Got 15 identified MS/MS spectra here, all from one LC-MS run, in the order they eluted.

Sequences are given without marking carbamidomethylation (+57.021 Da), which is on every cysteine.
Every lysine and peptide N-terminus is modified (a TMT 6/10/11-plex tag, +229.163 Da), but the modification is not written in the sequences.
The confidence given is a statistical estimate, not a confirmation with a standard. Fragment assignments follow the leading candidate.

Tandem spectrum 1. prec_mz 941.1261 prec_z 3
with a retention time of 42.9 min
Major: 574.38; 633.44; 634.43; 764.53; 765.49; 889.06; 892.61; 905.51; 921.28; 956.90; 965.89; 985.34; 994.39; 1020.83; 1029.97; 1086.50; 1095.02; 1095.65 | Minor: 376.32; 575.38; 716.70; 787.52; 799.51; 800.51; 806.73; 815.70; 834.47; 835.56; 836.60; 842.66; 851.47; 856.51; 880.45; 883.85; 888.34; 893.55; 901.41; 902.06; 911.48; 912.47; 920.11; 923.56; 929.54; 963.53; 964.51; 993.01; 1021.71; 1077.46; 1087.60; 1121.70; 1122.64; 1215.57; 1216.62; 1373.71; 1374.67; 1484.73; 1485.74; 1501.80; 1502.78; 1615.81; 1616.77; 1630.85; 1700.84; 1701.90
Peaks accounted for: y1 +K = 376.32, y3 +PC = 633.44, y4 +M = 764.53, y5 +A = 835.56, y6 +G = 892.61, y7 +A = 963.53, y9 +TG = 1121.70, y19 2+ = 911.48, b4 = 574.38, b7 +PGA = 799.51, b8 +G = 856.51, b15 = 1373.71, b17 +GA = 1501.80, b19 2+ +GA = 815.70, b20 +A = 1700.84, b23 2+ +TGA = 965.89, b24 2+ +G = 994.39, b25 2+ +A = 1029.97, b26 2+ +M = 1095.02, b22-H2O 2+ = 921.28, b24-H2O 2+ = 985.34, b25-H2O 2+ = 1020.83, b4 13C = 575.38, y3 13C = 634.43, y4 13C = 765.49, b7 13C = 800.51, y5 13C = 836.60, y6 13C = 893.55, y7 13C = 964.51, y9 13C = 1122.64, b15 13C = 1374.67, b17 13C = 1502.78, b20 13C = 1701.90
Putative IDs:
  AGSEPGAGSGSGAGTGAGAATGAGAMPCK (very strong, 99%)
Explained intensity: 61%
Organism: Homo sapiens

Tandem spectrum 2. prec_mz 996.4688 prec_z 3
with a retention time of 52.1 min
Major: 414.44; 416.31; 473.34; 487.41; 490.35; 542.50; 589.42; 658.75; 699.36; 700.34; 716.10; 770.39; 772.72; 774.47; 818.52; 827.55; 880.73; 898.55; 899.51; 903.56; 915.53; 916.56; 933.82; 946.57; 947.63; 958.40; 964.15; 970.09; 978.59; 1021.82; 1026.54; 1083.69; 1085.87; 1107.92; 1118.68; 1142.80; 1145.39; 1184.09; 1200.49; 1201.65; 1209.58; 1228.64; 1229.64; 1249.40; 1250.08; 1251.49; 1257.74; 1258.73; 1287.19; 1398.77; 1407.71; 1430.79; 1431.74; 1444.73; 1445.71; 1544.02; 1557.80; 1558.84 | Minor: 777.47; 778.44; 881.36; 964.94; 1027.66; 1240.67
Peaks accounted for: y4 = 490.35, y5 +V = 589.42, y7 +ND = 818.52, y8 +Q = 946.57, y9 +H = 1083.69, y9 2+ = 542.50, y12 +PSY = 1430.79, y12 2+ = 716.10, y13 2+ +L = 772.72, y15 2+ +SE = 880.73, y21 2+ = 1145.39, y23 2+ +PD = 1251.49, b2 +AD = 416.31, b3 +A = 487.41, b5 +PD = 699.36, b7 +AG = 827.55, b7 2+ = 414.44, b8 +A = 898.55, b9 +Q = 1026.54, b11 +SD = 1228.64, b13 +SE = 1444.73, b14 +L = 1557.80, b18 2+ = 1021.82, b19 2+ +Q = 1085.87, b20 2+ +N = 1142.80, b21 2+ +D = 1200.49, b22 2+ +V = 1249.40, y4-NH3 = 473.34, b22-H2O 2+ = 1240.67, b6 or b14-H2O 2+ = 770.39, b5 13C = 700.34, b8 13C = 899.51, b9 13C = 1027.66, y12 13C = 1431.74, b13 13C = 1445.71, b14 13C = 1558.84
Putative IDs:
  ADAPDAGAQSDSELPSYHQNDVSLDR (very strong, 99%)
Explained intensity: 66%
Organism: Homo sapiens

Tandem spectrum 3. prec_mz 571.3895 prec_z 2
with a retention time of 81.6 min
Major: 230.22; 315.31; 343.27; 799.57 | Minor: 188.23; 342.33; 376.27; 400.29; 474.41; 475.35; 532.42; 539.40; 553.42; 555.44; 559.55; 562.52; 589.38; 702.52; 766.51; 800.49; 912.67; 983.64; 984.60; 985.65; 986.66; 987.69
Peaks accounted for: y1 +K = 376.27, y2 +V = 475.35, y3 +G = 532.42, y4 +G = 589.38, y6 +PI = 799.57, y6 2+ = 400.29, b1 +I = 343.27, b3 +PI = 553.42, b6 +GGV = 766.51, a1 = 315.31, p-H2O 2+ = 562.52, y6 13C = 800.49
Putative IDs:
  IPIGGVK (very strong, 99%)
Explained intensity: 78%
Organism: Homo sapiens

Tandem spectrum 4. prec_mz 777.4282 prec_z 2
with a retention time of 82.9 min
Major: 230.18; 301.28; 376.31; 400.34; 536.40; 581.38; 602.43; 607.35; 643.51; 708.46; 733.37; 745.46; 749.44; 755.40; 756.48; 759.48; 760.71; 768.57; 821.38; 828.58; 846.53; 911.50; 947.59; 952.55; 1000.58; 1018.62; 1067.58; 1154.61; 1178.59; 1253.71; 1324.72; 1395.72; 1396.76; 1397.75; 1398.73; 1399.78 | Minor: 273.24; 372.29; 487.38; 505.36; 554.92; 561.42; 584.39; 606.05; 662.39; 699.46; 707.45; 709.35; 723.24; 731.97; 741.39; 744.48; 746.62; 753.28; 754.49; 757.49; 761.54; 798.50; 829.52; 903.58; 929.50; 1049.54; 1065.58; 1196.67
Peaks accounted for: y1 +K = 376.31, y2 +C = 536.40, y3 +A = 607.35, y4 +T = 708.46, y5 +L = 821.38, y6 +M = 952.55, y7 +D = 1067.58, y8 +S = 1154.61, y9 +V = 1253.71, b1 +A = 301.28, b2 +V = 400.34, b3 +S = 487.38, b4 +D = 602.43, b5 +M = 733.37, b6 +L = 846.53, b7 +T = 947.59, b8 +A = 1018.62, b9 +C = 1178.59, y7-H2O = 1049.54, b4-H2O = 584.39, b6-H2O = 828.58, b7-H2O = 929.50, b8-H2O = 1000.58, a1 = 273.24, a2 = 372.29, p-H2O 2+ = 768.57, y4 13C = 709.35
Putative IDs:
  AVSDMLTACK (very strong, 99%)
Explained intensity: 63%
Organism: Homo sapiens

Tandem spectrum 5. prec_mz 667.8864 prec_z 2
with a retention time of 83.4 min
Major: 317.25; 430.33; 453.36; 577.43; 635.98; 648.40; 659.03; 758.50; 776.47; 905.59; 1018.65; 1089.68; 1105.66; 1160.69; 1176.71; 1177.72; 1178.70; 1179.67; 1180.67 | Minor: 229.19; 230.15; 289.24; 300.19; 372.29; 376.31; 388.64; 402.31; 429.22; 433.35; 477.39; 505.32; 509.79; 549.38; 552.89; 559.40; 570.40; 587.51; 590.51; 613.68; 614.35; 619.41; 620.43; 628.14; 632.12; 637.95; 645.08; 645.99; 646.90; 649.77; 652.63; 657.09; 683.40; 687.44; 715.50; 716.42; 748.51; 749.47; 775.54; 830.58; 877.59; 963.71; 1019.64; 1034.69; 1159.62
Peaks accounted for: y6 = 687.44, y7 +A = 758.50, y8 +F = 905.59, y8 2+ = 453.36, y9 +I = 1018.65, b3 +SIF = 577.43, b4 +A = 648.40, b5 +Q = 776.47, b8 +EIA = 1089.68, b9 +A = 1160.69, y2-NH3 = 229.19, y3-NH3 = 300.19, a1 = 289.24, a2 = 402.31, a3 = 549.38, a4 = 620.43, a5 = 748.51, a6 = 877.59, y3 or b1 = 317.25, y4 or b2 = 430.33, p-H2O 2+ = 659.03, y9 13C = 1019.64
Putative IDs:
  SIFAQEIAAR (very strong, 99%)
Explained intensity: 58%
Organism: Homo sapiens

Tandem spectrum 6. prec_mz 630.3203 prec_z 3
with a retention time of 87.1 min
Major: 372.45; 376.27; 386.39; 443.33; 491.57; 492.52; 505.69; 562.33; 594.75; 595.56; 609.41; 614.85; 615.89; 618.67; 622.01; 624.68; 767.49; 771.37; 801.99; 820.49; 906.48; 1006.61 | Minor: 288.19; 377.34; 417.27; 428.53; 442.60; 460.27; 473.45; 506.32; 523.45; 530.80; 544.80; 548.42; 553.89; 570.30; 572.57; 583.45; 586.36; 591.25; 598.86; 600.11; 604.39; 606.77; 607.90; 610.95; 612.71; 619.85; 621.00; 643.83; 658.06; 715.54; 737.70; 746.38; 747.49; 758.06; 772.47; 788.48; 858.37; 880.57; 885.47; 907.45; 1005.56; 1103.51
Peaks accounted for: y2 +IR = 288.19, y3 +E = 417.27, y6 +LTD = 746.38, y7 +C = 906.48, y8 +V = 1005.56, b4 = 771.37, b4 2+ = 386.39, b6 2+ +IV = 492.52, b7 2+ +C = 572.57, p-H2O 3+ = 624.68
Putative IDs:
  M(ox)QEHIVCLTDEIR (very strong, 99%)
Explained intensity: 17%
Organism: Homo sapiens

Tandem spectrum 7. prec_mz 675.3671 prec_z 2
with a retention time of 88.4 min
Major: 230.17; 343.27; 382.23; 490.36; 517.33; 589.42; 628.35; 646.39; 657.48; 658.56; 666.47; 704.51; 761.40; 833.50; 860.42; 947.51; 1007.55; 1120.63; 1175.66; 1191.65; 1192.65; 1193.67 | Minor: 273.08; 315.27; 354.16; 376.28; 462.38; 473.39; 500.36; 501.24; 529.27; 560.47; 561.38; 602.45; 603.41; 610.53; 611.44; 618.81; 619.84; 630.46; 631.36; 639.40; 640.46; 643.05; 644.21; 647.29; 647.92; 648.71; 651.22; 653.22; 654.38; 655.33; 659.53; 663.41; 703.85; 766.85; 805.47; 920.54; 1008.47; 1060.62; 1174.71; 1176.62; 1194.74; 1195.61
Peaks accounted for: y4 = 517.33, y5 +E = 646.39, y6 +D = 761.40, y7 +V = 860.42, y8 +F = 1007.55, b1 +L = 343.27, b2 +F = 490.36, b3 +V = 589.42, b4 +D = 704.51, b5 +E = 833.50, b6 +N = 947.51, b7 +L = 1060.62, b8 +D = 1175.66, y2-NH3 = 273.08, y4-NH3 = 500.36, y5-H2O = 628.35, a1 = 315.27, a2 = 462.38, a5 = 805.47, p-H2O 2+ = 666.47, y5 13C = 647.29, y8 13C = 1008.47, b8 13C = 1176.62
Putative IDs:
  LFVDENLDR (very strong, 99%)
Explained intensity: 65%

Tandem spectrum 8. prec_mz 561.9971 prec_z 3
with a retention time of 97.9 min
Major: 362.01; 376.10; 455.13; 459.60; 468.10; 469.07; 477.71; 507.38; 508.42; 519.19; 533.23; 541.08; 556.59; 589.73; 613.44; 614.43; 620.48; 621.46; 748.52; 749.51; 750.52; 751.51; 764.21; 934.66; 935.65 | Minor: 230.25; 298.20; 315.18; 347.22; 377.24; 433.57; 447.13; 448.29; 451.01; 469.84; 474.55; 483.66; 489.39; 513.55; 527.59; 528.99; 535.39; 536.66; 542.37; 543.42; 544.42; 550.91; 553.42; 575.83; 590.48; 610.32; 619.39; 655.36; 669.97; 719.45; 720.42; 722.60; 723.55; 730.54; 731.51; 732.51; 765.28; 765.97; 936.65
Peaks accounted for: y2 +MK = 507.38, y3 +L = 620.48, y4 +Q = 748.52, y5 +W = 934.66, y5 2+ = 468.10, b3 +ALQ = 542.37, b4 +A = 613.44, b5 +H = 750.52, b5 2+ = 376.10, b6 2+ +W = 469.07, b7 2+ +Q = 533.23, b8 2+ +L = 589.73, y2-H2O = 489.39, y4-H2O = 730.54, y4-NH3 = 731.51, y2 13C = 508.42, b3 13C = 543.42
Putative IDs:
  ALQAHWQLMK (very strong, 99%)
Explained intensity: 55%
Organism: Homo sapiens

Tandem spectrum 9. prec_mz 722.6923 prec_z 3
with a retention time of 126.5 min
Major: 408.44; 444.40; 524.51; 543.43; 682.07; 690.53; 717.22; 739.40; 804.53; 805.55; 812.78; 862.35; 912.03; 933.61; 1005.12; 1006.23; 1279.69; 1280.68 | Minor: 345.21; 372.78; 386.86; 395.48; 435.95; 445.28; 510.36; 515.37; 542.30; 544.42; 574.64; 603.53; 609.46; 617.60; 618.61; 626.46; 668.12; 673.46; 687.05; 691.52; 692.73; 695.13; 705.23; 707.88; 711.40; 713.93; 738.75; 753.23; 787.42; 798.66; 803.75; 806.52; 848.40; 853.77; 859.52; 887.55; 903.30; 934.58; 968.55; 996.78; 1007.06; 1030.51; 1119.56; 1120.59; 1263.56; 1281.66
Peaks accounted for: y3 +LGR = 345.21, y4 +V = 444.40, y5 +V = 543.43, y6 +F = 690.53, y7 +N = 804.53, y8 +E = 933.61, y10 +CW = 1279.69, b2 +RE = 515.37, b4 2+ +QE = 386.86, b5 +D = 887.55, b6 2+ +C = 524.51, b7 2+ +W = 617.60, b8 2+ +E = 682.07, b10 2+ +NF = 812.78, b11 2+ +V = 862.35, b14 2+ +VLG = 996.78, b3-NH3 = 626.46, b6-NH3 = 1030.51, a5 = 859.52, y4 13C = 445.28, y5 13C = 544.42, y8 13C = 934.58
Putative IDs:
  REQEDCWENFVVLGR (very strong, 99%)
Explained intensity: 54%
Organism: Homo sapiens

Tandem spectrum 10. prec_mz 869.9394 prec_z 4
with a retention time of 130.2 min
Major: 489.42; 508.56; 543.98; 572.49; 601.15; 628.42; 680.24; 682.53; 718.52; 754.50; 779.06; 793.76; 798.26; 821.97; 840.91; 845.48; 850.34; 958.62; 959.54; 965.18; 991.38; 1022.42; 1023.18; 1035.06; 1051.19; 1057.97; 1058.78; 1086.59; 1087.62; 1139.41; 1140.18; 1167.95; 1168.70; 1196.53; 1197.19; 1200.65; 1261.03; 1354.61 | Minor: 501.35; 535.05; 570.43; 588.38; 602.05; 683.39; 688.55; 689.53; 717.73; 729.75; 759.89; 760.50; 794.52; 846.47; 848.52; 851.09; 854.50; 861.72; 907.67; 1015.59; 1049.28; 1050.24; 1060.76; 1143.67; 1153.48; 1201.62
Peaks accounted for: y2 +LK = 489.42, y4 +SI = 689.53, y15 2+ = 850.34, y16 2+ +D = 907.67, y18 2+ +DN = 1022.42, y19 2+ +A = 1057.97, y20 2+ +Y = 1139.41, y20 3+ = 759.89, y21 2+ +G = 1167.95, y21 3+ = 779.06, y22 2+ +G = 1196.53, b3 +VGD = 501.35, b4 +S = 588.38, b6 +PC = 845.48, b7 +L = 958.62, b8 +G = 1015.59, b9 +A = 1086.59, b9 2+ = 543.98, b10 +G = 1143.67, b11 +G = 1200.65, b4-H2O = 570.43, b20-H2O 2+ = 1051.19, b6 13C = 846.47, b9 13C = 1087.62, b11 13C = 1201.62
Putative IDs:
  VGDSPCLGAGGYADNDIGAVSTTGHGESILK (very strong, 99%)
Explained intensity: 41%
Organism: Homo sapiens

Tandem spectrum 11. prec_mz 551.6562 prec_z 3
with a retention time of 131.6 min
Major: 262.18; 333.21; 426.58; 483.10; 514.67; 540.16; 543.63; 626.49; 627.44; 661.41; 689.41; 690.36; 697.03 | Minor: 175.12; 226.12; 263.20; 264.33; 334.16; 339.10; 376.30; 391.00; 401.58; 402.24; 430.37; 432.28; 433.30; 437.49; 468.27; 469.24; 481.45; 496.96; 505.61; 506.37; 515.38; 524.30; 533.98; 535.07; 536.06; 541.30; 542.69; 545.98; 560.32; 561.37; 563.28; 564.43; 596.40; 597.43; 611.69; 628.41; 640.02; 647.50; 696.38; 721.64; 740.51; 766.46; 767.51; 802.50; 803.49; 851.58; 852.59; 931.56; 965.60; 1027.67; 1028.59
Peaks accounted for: y1 +R = 175.12, y2 +S = 262.18, y3 +A = 333.21, y4 +V = 432.28, y5 +Q = 560.32, y6 +E = 689.41, y7 +L = 802.50, y10 +PGA = 1027.67, y10 2+ = 514.67, b2 +SL = 430.37, b4 +PV = 626.49, b7 +PGA = 851.58, b7 2+ = 426.58, b8 2+ +L = 483.10, b12 2+ = 696.38, y10-H2O 2+ or y10-NH3 2+ = 505.61, y4 13C = 433.30
Putative IDs:
  SLPVPGALEQVASR (very strong, 99%)
Explained intensity: 46%

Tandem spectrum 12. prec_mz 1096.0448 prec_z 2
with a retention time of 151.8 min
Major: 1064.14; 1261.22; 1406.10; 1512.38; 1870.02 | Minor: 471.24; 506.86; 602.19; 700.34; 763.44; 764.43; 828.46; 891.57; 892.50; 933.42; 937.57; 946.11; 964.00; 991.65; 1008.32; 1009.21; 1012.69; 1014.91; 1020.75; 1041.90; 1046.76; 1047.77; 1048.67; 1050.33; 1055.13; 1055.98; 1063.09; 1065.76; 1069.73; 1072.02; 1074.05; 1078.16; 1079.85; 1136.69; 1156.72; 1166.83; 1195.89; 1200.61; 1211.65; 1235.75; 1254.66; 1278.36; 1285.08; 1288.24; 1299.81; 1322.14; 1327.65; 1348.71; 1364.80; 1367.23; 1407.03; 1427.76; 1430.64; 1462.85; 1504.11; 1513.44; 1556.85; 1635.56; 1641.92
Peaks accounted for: y6 = 764.43, y10 = 1200.61, y11 +V = 1299.81, b4 = 763.44, b5 +E = 892.50, b6 +V = 991.65, b7 +G = 1048.67, b8 +Y = 1211.65, b10 +TD = 1427.76, b12 +TI = 1641.92, b14 +LD = 1870.02
Putative IDs:
  QYLEEVGYTDTILDM(ox)R (strong, 90%)
Explained intensity: 15%
Organism: Homo sapiens

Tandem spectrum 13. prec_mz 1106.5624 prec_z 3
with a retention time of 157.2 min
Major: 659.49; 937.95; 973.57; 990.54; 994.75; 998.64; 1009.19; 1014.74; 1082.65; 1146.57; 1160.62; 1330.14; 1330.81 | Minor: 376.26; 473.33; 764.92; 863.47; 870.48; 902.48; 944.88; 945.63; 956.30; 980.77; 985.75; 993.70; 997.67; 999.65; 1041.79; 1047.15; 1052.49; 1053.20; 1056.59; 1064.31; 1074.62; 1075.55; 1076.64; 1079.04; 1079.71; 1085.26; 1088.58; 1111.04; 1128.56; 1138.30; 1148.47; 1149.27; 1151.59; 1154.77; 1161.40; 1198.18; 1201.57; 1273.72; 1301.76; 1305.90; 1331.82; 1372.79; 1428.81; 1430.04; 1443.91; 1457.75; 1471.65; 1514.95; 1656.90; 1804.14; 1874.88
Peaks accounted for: y1 +K = 376.26, y4 +PGE = 659.49, y7 +PEI = 998.64, y9 +GV = 1154.77, y10 +M(ox) = 1301.76, y11 +A = 1372.79, y12 +A = 1443.91, y13 +A = 1514.95, y18 2+ = 994.75, b6 = 985.75, b8 +TD = 1201.57, b11 +QGA = 1457.75, b12 2+ +A = 764.92, b13 +Q = 1656.90, b14 +F = 1804.14, b14 2+ = 902.48, b15 +A = 1874.88, b15 2+ = 937.95, b16 2+ +A = 973.57, b17 2+ +A = 1009.19, b18 2+ +M(ox) = 1082.65, b19 2+ +G = 1111.04, b20 2+ +V = 1160.62, b22 2+ +PE = 1273.72, b23 2+ +I = 1330.14, y7-H2O = 980.77, y8-H2O = 1079.71, b20-H2O 2+ = 1151.59, y7 13C = 999.65
Putative IDs:
  TPHCFLTDQGAAQFAAAM(ox)GVPEIPGEK (very strong, 99%)
Explained intensity: 69%
Organism: Homo sapiens

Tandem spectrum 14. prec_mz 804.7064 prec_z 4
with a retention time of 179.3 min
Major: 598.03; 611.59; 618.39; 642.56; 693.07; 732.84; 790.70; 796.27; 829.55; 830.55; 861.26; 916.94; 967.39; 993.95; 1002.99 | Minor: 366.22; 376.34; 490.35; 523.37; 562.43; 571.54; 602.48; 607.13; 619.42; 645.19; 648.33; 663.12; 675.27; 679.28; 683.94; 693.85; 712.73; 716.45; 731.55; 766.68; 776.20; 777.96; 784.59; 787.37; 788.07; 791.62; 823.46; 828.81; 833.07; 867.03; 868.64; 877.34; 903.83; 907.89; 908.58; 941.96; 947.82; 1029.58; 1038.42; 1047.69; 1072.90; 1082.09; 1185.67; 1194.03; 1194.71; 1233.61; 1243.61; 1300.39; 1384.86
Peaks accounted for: y1 +K = 376.34, y2 +N = 490.35, y3 +Q = 618.39, y4 +L = 731.55, y5 +V = 830.55, y12 2+ = 776.20, y15 2+ +PAL = 916.94, y15 3+ = 611.59, y16 2+ +T = 967.39, y17 2+ +A = 1002.99, b3 +QLM = 602.48, b4 +N = 716.45, b5 +L = 829.55, b10 2+ = 642.56, b11 +T = 1384.86, y13-H2O 2+ = 823.46, b6-H2O = 908.58, y17-H2O 2+ or y17-NH3 2+ = 993.95, y3 13C = 619.42
Putative IDs:
  QLMNLPQSAATPALSNPHLTAVLQNK (very strong, 99%)
Explained intensity: 53%
Organism: Homo sapiens

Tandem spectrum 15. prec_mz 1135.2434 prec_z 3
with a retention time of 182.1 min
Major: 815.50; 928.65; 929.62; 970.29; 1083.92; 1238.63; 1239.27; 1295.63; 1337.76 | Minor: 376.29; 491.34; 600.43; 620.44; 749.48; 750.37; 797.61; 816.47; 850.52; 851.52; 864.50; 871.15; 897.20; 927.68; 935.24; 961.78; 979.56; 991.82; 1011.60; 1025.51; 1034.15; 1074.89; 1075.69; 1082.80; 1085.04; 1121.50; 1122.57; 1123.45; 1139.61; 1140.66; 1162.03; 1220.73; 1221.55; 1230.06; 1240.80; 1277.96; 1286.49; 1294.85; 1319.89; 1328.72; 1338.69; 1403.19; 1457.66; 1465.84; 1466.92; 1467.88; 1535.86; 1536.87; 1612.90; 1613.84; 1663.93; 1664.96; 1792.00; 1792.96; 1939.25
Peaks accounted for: y1 +K = 376.29, y2 +D = 491.34, y3 +E = 620.44, y4 +E = 749.48, y5 +T = 850.52, y6 +E = 979.56, y7 +C = 1139.61, y8 +V = 1238.63, y9 +V = 1337.76, y10 +Q = 1465.84, y11 +F = 1612.90, y12 2+ +Q = 871.15, y13 2+ +Q = 935.24, y14 2+ +L = 991.82, y20 2+ = 1295.63, b3 +LQE = 600.43, b5 +SQ = 815.50, b6 +L = 928.65, b8 +PG = 1082.80, b10 +PD = 1294.85, b12 +QL = 1535.86, b13 +Q = 1663.93, b14 +Q = 1792.00, b15 2+ +F = 970.29, b16 2+ +Q = 1034.15, b17 2+ +V = 1083.92, b20 2+ +VCE = 1277.96, y7-H2O = 1121.50, y7-NH3 = 1122.57, y8-H2O = 1220.73, b5-H2O = 797.61, y19-H2O 2+ or y19-NH3 2+ = 1230.06, y4 13C = 750.37, b5 13C = 816.47, y5 13C = 851.52, b6 13C = 929.62, y7-NH3 13C = 1123.45, y7 13C = 1140.66, y8-H2O 13C = 1221.55, y9 13C = 1338.69, y10 13C = 1466.92, y11 13C = 1613.84, b13 13C = 1664.96, b14 13C = 1792.96
Putative IDs:
  LQESQLPGPDQLQQFQVVCETEEDK (very strong, 99%)
Explained intensity: 72%
Organism: Homo sapiens

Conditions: Derived from Homo sapiens. Conditions of this sample: run type: fraction series; strain: Jurkat; material: cells; health: T-cell acute lymphoblastic leukemia cell line; time: 4 hours; tmt channels: vehicle (DMSO) x3, ALV1 1 µM, ALV2 1 µM; fraction: 11. Digestion of the proteins employed trypsin. Tandem mass spectra were obtained on Orbitrap Fusion Lumos by means of CID fragmentation. Fragment masses are of low resolution, good to about 0.5 m/z.